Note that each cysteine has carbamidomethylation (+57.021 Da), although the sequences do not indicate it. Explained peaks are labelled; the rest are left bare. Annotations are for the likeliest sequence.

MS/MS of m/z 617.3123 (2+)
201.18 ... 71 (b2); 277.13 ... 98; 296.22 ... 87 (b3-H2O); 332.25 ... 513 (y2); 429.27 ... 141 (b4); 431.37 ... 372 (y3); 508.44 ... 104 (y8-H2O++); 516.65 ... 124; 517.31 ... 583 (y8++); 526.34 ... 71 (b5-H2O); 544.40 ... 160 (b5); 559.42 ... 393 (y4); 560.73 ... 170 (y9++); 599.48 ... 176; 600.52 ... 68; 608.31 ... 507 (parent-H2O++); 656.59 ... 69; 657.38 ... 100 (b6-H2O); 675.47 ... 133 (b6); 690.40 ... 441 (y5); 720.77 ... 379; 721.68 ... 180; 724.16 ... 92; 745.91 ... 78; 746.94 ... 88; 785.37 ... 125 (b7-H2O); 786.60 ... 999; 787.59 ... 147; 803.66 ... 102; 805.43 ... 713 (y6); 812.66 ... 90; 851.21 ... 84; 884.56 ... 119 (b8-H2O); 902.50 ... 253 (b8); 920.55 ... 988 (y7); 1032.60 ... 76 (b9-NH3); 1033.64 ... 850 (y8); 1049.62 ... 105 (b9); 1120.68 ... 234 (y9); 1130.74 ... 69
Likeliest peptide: LSLDDMQVFR(+10)
Chance of being right: 0.99
Mods: a heavy SILAC label on R10; Molecular formula: C47[13C]6H86N10[15N]4O17S; Calculated mass: 1232.6099 Da; Precursor mass error: +0.1 ppm; Intensity explained: 72%; Backbone bonds with an ion: 9 of 9; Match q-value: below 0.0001

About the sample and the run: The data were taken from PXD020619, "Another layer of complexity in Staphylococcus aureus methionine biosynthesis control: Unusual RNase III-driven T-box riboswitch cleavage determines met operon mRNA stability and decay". Species sampled: Staphylococcus aureus subsp. aureus str. Newman. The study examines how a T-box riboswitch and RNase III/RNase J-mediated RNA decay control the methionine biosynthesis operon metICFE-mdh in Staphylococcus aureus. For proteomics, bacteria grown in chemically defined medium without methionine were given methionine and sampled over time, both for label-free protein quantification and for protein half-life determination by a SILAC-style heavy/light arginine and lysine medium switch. The sample: strain: Newman; material: cells; medium: chemically defined medium without methionine; treatment: methionine addition after methionine deprivation; dose: 10 mM methionine. Digest: trypsin. Expect fragment mass errors of up to 0.5 m/z.